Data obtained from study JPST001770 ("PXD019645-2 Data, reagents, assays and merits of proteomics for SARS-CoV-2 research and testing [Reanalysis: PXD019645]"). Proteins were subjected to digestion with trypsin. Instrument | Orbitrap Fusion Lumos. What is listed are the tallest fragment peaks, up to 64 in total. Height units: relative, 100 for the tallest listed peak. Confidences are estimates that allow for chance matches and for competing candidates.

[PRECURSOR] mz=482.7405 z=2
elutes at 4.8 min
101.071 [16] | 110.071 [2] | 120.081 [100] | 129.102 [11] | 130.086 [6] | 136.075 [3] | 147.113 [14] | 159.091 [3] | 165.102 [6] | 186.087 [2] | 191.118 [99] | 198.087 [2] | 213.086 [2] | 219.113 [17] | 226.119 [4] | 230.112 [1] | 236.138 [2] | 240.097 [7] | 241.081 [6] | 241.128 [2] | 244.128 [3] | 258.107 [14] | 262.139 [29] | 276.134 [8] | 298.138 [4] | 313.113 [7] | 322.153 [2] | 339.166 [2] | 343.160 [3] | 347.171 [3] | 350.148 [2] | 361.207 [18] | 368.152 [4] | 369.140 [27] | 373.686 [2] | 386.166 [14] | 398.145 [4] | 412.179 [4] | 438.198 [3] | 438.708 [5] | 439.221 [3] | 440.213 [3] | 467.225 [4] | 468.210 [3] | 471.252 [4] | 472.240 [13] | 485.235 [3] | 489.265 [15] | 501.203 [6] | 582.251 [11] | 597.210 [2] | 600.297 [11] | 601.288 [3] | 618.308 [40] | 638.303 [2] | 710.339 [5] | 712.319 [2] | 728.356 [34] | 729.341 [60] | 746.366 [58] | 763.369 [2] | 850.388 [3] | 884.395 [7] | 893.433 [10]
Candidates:
1. AFQEQVDK (confidence 0.99)
Mods: none | Precursor mass error: +0.3 ppm | Share of listed intensity explained: 81% | Bond coverage: 7 of 7
Assignments: 120.081 imm(F); 191.118 a2; 729.341 y6-17; 746.366 y6; 618.308 y5; 728.356 y6-18; 262.139 y2; 361.207 y3; 219.113 b2; 101.071 imm(Q); 489.265 y4; 258.107 int. QE; 147.113 y1; 386.166 int. QEQ; 472.240 y4-17; 600.297 y5-18; 129.102 y1-18; 893.433 y7; 276.134 int. FQ; 240.097 int. QE-18; 130.086 y1-17; 438.708 y7-17^2; 471.252 y4-18; 244.128 y2-18; 343.160 int. QVD; 485.235 int. QEQV; 347.171 b3; 373.686 y6^2; 230.112 int. QE-28